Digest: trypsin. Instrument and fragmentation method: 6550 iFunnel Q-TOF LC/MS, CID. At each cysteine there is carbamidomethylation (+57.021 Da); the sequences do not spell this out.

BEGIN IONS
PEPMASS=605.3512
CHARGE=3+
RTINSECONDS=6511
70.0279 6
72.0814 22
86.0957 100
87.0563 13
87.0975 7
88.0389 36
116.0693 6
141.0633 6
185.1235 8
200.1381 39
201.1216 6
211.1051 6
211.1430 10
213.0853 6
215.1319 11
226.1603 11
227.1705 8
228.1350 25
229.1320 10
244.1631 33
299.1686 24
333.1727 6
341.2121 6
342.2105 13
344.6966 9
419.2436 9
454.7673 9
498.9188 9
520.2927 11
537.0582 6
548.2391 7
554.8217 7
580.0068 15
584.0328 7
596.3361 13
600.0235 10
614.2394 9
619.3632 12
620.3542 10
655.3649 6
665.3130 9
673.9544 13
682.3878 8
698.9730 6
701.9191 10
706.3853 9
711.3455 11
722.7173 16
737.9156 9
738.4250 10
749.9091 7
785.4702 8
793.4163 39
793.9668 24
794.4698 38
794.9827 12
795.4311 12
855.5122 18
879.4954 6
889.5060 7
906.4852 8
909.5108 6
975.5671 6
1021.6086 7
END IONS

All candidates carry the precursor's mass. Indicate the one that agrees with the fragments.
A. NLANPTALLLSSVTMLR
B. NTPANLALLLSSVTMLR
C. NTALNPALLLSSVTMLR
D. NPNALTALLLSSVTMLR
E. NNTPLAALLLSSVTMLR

Choose A, NLANPTALLLSSVTMLR. Count the b and y ions that match: 9 for A, 7 for B, 7 for C, 7 for D and 7 for E.

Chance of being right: 0.90
Fragment annotation:
72.0814,imm V
86.0957,imm L/I
87.0563,a_1
87.0975,imm L/I 13C
200.1381,a_2
201.1216,int(LS)
211.1051,b_2-NH3
228.1350,b_2
299.1686,b_3
344.6966,y_6-H2O++
419.2436,y_3
520.2927,y_4
619.3632,y_5
665.3130,b_7-NH3
706.3853,y_6
749.9091,y_14-NH3++
793.4163,y_7
795.4311,b_8
1021.6086,b_10